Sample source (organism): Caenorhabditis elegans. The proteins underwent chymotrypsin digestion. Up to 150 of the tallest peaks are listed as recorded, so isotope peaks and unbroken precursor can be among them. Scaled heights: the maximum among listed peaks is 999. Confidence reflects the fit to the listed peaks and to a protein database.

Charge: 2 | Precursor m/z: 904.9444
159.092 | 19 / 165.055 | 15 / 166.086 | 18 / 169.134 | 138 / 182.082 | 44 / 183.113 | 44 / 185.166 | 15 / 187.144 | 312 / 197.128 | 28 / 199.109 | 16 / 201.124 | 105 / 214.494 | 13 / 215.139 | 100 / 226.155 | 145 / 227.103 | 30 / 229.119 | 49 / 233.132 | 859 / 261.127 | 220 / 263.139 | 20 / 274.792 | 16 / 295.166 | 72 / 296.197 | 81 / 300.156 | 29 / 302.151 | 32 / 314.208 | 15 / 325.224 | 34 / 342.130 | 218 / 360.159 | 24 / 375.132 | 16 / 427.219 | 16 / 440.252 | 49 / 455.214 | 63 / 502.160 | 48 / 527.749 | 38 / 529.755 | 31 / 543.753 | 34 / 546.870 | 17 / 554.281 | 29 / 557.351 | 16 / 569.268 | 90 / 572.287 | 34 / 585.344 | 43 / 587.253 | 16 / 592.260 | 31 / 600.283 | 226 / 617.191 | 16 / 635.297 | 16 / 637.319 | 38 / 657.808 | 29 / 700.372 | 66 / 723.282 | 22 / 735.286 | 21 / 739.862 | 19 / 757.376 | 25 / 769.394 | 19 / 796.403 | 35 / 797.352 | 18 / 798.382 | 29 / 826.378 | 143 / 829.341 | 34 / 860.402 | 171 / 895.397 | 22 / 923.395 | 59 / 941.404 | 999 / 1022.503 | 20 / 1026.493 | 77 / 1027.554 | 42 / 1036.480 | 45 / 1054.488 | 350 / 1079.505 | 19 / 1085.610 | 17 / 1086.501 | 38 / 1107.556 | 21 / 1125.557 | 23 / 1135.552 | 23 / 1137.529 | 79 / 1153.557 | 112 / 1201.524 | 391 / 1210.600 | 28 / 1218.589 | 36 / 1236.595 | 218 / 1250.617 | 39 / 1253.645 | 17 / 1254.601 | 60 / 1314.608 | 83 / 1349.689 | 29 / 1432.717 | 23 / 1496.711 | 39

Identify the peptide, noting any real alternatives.
M[+15.9949]IPKVDC[+57.0215]PEDLVTIY, 99%

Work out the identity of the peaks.
y1 (182.082) | b2-64 (197.128) | a2 (233.132) | b2 (261.127) | y2 (295.166) | int LVT-18 (296.197) | int LVT (314.208) | int PKV (325.224) | int PED (342.130) | int VDC[+57.0215] (375.132) | int PKVD (440.252) | int PEDL (455.214) | int DC[+57.0215]PE (502.160) | b9^2 (543.753) | int PEDLV (554.281) | a5 (557.351) | b5 (585.344) | b10-18^2 (592.260) | int PKVDC[+57.0215] (600.283) | b11^2 (657.808) | b6 (700.372) | b7-64 (796.403) | b7 (860.402) | b9-64 (1022.503) | b9 (1086.501) | b10-64 (1137.529) | b10 (1201.524) | b11-64 (1250.617) | b11 (1314.608) | b13-18 (1496.711)